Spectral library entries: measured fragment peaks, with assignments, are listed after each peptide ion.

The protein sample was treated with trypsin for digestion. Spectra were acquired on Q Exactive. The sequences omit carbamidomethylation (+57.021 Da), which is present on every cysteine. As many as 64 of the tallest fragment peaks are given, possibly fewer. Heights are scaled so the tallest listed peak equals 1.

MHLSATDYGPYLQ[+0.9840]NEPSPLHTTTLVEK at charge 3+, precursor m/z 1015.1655
110.072 (0.12) = immonium H, 120.081 (0.03), 129.102 (0.14) = y1-H2O,
130.086 (0.08) = y1-NH3, 136.076 (0.09) = immonium Y, 147.113 (0.16) = y1,
166.061 (0.11), 175.119 (0.04), 196.091 (0.04),
201.123 (0.03) = internal LS, 221.105 (0.03), 223.155 (0.03) = internal HL-CO,
233.128 (0.07) = internal PY-CO, 234.147 (0.05), 240.134 (0.06),
241.112 (0.10) = a2, 244.093 (0.05) = internal Q[+0.9840]N, 251.150 (0.05) = internal HL,
252.080 (0.17), 258.145 (0.13) = y2-H2O, 261.123 (0.04) = internal PY,
269.107 (1.00) = b2, 271.104 (0.03), 276.155 (0.13) = y2,
289.115 (0.05), 318.145 (0.04) = internal YGP, 364.180 (0.04) = b3-H2O,
366.177 (0.04), 374.206 (0.04) = internal PYL, 375.224 (0.10) = y3,
382.191 (0.46) = b3, 402.199 (0.04), 451.214 (0.04) = b4-H2O,
469.223 (0.07) = b4, 488.306 (0.04) = y4, 522.250 (0.06) = b5-H2O,
540.261 (0.06) = b5, 557.368 (0.10), 569.828 (0.04) = y10²⁺,
641.306 (0.04) = b6, 661.872 (0.05) = y12²⁺, 690.410 (0.05) = y6,
697.423 (0.06), 756.334 (0.10) = b7, 791.454 (0.08) = y7,
919.396 (0.07) = b8, 928.514 (0.07) = y8, 948.495 (0.03),
958.416 (0.03) = b9-H2O, 976.421 (0.14) = b9, 1026.542 (0.04),
1047.591 (0.04), 1138.648 (0.10) = y10, 1176.628 (0.04),
1225.681 (0.03) = y11, 1234.606 (0.05), 1236.540 (0.08) = b11,
1237.525 (0.04), 1322.735 (0.27) = y12, 1349.629 (0.05) = b12,
1422.745 (0.06), 1565.821 (0.04) = y14, 1694.864 (0.05) = y15,
1721.750 (0.03) = b15
How sure: 85%
Other possibilities: MHLSATDYGPYLQNEPSPLHTTTLVEK with an M+1 precursor (confidence 5%); MHLSATDYGPYLQN[+0.9840]EPSPLHTTTLVEK (confidence 5%)